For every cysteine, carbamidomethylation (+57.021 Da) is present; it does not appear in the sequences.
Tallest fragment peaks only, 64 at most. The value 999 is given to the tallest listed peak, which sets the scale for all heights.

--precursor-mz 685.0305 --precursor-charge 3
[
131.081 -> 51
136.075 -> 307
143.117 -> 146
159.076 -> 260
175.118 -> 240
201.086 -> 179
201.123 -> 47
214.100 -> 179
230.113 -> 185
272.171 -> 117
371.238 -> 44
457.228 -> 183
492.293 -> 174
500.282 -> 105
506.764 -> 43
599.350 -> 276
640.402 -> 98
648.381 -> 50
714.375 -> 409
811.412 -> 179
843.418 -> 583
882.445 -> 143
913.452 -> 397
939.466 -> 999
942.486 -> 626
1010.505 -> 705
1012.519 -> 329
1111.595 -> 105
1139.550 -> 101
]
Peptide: AVIM[Oxidation]RGPGDVVVEDVEVPR 0.95
Calculated mass: 2052.0674 Da
Intensity explained: 52%
Bond coverage: 10 of 18
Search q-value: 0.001
Order not shown by the fragments: A1-D9
Labelled peaks: 143.117 a2 | 175.118 y1 | 272.171 y2 | 371.238 y3 | 457.228 b9^2 | 500.282 y4 | 506.764 b10^2 | 599.350 y5 | 714.375 y6 | 843.418 y7 | 882.445 b17-18^2 | 913.452 b9 | 942.486 y8 | 1012.519 b10 | 1111.595 b11

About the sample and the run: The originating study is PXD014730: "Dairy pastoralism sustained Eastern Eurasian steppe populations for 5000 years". Sample details: organism: Homo sapiens (ancient); material: dental calculus; extract: demineralized, SP3 protein extraction. The digesting enzyme was trypsin. MS instrument: Q Exactive.